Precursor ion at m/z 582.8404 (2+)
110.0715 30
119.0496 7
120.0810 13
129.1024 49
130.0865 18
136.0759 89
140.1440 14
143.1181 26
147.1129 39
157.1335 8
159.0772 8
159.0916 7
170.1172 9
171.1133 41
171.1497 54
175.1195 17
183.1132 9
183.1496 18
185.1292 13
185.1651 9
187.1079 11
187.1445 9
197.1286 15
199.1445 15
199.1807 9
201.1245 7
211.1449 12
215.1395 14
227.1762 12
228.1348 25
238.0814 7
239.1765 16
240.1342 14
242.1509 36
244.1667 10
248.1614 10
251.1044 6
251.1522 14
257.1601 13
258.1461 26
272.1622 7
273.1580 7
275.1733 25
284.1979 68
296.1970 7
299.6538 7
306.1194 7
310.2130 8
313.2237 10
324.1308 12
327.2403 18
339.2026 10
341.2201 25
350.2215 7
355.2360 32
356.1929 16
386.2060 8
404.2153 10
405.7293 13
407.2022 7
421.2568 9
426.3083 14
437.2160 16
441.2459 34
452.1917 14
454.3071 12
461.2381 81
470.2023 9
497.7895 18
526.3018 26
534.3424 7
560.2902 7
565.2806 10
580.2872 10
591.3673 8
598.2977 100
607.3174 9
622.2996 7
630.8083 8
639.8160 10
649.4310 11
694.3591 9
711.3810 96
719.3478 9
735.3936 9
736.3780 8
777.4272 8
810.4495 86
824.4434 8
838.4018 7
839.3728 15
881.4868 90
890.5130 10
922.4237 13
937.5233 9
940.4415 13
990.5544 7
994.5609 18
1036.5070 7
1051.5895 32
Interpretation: LGLAVIHGEQK (confident)
Molecular formula: C52H89N15O15
Theoretical neutral mass: 1163.6663 Da
Precursor mass error: -0.0 ppm
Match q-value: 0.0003
Measured neutral mass: 1163.666 Da
Residues the ladder does not order: none
Assigned peaks:
mz,ion
110.0715,imm H
129.1024,y1-H2O
130.0865,y1-NH3
143.1181,a2
147.1129,y1
157.1335,int. LA-CO
171.1133,b2
185.1292,int. LA
242.1509,int. GLA
251.1522,int. IH
257.1601,y2-H2O
258.1461,y2-NH3
275.1733,y2
284.1979,b3
299.6538,y5^2+
306.1194,int. HGE-H2O
324.1308,int. HGE
327.2403,a4
341.2201,int. GLAV
350.2215,int. VIH
355.2360,b4
356.1929,y6^2+
386.2060,y3-H2O
404.2153,y3
405.7293,y7^2+
421.2568,int. AVIH
426.3083,a5
437.2160,int. IHGE
441.2459,y8^2+
452.1917,int. HGEQ
454.3071,b5
461.2381,y4
497.7895,y9^2+
526.3018,y10^2+
580.2872,y5-H2O
598.2977,y5
694.3591,y6-NH3
711.3810,y6
810.4495,y7
881.4868,y8
890.5130,b9
994.5609,y9
1051.5895,y10

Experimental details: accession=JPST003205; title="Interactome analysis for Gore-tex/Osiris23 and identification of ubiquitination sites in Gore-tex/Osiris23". The sample derives from Drosophila melanogaster. Experimental condition: strain: Schneider 2 (S2) cells; material: cultured cells; medium: Sf-900II serum-free medium. Proteins were cut into peptides with trypsin.